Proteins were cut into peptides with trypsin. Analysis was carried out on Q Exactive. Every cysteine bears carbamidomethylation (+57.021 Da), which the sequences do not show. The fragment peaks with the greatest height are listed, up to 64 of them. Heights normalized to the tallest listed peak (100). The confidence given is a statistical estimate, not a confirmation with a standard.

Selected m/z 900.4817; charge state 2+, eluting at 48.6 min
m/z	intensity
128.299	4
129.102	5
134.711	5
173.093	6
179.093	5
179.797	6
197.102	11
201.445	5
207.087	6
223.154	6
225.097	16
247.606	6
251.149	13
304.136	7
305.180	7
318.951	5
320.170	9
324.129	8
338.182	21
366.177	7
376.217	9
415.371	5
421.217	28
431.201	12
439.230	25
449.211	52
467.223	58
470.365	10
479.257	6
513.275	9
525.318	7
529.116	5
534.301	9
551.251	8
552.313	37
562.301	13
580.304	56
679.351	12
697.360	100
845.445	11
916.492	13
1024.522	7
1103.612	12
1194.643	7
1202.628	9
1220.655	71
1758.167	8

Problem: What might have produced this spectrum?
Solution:
#1 ELSHLPVIVDPSHATGK (confident)

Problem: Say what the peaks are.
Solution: y1-H2O = 129.102, int AT = 173.093, int SH-CO = 197.102, int SH-H2O = 207.087, int HL-CO = 223.154, int SH = 225.097, int HL = 251.149, y3 = 305.180, int LSH-H2O = 320.170, int LSH = 338.182, y4 = 376.217, a4 = 439.230, b4-H2O = 449.211, b4 = 467.223, y5 = 513.275, int PSHATG = 551.251, a5 = 552.313, y11 2+ = 562.301, b5 = 580.304, y7-H2O = 679.351, y7 = 697.360, b10 = 1103.612, y12 = 1220.655

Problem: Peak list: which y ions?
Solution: y3, y4, y5, y7, y11 and y12.

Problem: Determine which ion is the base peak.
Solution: Peak at m/z 697.360, assigned y7: the last 7 residues (PSHATGK), charge 1+.

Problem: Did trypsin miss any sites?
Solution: No.

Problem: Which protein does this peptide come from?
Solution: Phospho-2-dehydro-3-deoxyheptonate aldolase (aroF, A0A0K2G860), residues 260 to 276.